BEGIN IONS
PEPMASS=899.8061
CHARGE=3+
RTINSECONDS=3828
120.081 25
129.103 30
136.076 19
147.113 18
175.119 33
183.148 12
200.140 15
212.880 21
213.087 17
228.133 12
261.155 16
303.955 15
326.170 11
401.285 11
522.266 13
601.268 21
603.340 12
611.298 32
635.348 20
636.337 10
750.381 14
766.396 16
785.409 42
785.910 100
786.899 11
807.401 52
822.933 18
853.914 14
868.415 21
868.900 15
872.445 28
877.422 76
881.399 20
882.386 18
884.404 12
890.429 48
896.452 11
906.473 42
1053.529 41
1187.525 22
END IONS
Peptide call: KQKVEGTEPTTAFNLFVGN(+0.98)LNFNK
Match probability: 0.85
Other contenders: none found
Modifications: deamidation on N19
Calculated mass: 2696.3810 Da
Mass error: +5.7 ppm
Cleavages seen: 9 of 23
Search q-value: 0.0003
Fragment matches: {"b(2)-H2O 2+": 120.08, "y(1)-H2O": 129.10, "y(1)": 147.11, "y(2)": 261.16, "y(4)": 522.27, "y(5)": 635.35, "y(6)": 750.38, "b(14) 2+": 766.40, "y(7)": 807.40, "b(15) 2+": 822.93, "b(16) 2+": 896.45, "y(8)": 906.47, "y(9)": 1053.53}

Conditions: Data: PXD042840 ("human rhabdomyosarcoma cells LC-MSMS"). This one is from Homo sapiens. Conditions of this sample: run type: blank. The proteins underwent trypsin digestion. The fragmentation method was HCD, and the measurements were made on Q Exactive HF.